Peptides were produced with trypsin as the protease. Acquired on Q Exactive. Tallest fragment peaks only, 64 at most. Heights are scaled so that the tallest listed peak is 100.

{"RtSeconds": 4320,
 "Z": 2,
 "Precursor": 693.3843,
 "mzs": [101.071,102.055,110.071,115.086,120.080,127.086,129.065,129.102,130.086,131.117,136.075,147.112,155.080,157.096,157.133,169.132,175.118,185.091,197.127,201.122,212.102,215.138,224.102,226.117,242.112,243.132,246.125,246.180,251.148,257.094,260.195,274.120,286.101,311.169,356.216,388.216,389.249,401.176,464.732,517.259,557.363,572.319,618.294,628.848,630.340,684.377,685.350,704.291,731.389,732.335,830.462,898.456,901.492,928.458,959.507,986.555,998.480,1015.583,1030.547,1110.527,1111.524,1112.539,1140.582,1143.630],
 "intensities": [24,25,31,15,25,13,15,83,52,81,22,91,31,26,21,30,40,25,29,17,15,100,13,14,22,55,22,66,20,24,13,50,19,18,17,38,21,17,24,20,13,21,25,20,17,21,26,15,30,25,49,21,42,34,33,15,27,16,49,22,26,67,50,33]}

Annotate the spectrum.
y1 +K: 147.112
y2 +V: 246.180
y7: 830.462
y8 +E: 959.507
y9 +A: 1030.547
y10 +L: 1143.630
y10 2+: 572.319
b2 +EI: 243.132
b3 +L: 356.216
b10: 1140.582
y1-H2O: 129.102
y1-NH3: 130.086
a1: 102.055
a2: 215.138
p-H2O 2+: 684.377

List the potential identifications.
1) EILAEAERLDVK [99%]
Probable co-eluting peptide: AGPGSLAVTIEGPSK, charge 2, m/z 692.38; its peaks: b2 129.065, b3 226.117, y4 388.216, y5 517.259, y6 630.340, y7 731.389, y9 901.492